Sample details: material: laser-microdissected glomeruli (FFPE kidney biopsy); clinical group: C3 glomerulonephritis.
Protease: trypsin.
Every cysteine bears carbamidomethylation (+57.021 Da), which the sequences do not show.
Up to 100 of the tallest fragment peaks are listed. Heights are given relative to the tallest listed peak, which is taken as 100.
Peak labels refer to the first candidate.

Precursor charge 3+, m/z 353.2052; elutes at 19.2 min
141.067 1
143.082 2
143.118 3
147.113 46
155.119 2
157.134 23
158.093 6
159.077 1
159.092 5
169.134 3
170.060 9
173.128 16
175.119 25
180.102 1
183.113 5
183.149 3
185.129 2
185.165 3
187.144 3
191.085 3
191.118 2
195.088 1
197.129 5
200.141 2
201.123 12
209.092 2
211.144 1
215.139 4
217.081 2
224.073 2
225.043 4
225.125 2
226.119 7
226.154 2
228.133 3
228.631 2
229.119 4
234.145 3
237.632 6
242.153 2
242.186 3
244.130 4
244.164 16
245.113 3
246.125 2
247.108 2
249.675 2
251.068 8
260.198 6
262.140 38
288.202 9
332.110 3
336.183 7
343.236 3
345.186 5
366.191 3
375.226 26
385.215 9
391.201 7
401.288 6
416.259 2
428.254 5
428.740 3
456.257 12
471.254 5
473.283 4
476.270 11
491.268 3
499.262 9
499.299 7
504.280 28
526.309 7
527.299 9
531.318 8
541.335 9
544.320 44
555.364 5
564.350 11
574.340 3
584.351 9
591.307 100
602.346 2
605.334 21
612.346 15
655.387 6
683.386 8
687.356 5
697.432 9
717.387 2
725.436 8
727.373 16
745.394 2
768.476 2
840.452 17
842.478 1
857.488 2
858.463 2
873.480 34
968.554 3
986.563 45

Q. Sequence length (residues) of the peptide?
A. The peptide has 9 residues.

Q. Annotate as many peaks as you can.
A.
147.113 → y1
262.140 → y2
375.226 → y3
531.318 → y4
602.346 → y5
717.387 → y6
873.480 → y7
986.563 → y8
185.129 → b2
456.257 → b4
228.631 → b4 2+
527.299 → b5
683.386 → b6
244.130 → y2-H2O
245.113 → y2-NH3
968.554 → y8-H2O
157.134 → a2
499.299 → a5
655.387 → a6
499.262 → RDAK[Formyl] internal

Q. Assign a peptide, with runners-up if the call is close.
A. ALRDAK[Formyl]LDK (prob. 0.90)

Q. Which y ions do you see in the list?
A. y1, y2, y3, y4, y5, y6, y7 and y8.

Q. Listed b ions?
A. b2, b4, b5 and b6.

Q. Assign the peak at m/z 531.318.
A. m/z 531.318 corresponds to y4, i.e. the last 4 residues (KLDK), charge 1+.